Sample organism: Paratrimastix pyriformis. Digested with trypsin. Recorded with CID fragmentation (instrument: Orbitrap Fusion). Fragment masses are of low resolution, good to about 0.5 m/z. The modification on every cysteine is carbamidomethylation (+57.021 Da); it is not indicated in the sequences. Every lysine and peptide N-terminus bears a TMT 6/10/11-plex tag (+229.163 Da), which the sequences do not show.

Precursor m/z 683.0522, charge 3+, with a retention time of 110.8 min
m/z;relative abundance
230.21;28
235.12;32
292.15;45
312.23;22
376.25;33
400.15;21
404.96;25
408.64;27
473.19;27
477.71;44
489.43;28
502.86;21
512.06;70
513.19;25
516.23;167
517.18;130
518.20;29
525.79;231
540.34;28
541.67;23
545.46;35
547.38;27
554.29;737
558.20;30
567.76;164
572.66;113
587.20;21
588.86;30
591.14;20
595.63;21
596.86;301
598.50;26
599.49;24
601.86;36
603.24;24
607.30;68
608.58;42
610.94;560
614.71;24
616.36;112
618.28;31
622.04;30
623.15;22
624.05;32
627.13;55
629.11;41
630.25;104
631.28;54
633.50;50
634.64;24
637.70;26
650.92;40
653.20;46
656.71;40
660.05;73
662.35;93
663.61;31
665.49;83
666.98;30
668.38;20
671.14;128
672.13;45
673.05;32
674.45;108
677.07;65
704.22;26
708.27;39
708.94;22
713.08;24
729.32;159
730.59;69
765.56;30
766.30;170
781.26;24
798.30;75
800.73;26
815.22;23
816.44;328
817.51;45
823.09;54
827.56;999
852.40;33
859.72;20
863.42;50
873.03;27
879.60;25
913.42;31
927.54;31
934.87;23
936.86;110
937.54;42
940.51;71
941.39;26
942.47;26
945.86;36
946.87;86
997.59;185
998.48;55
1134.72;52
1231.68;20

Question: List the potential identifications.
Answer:
1. GTEIVSPHGIPVDLLDR: confident

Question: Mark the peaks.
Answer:
m/z 516.23: y(4)+
m/z 525.79: b(8)++
m/z 554.29: b(9)++
m/z 567.76: y(10)++
m/z 610.94: b(10)++
m/z 616.36: y(11)++
m/z 630.25: b(4)+
m/z 729.32: b(5)+
m/z 766.30: b(13)++ or y(14)++
m/z 816.44: b(6)+
m/z 817.51: b(6)+ M+1
m/z 827.56: y(7)+
m/z 913.42: b(7)+
m/z 936.86: b(16)++
m/z 940.51: y(8)+
m/z 941.39: y(8)+ M+1
m/z 997.59: y(9)+
m/z 998.48: y(9)+ M+1
m/z 1231.68: y(11)+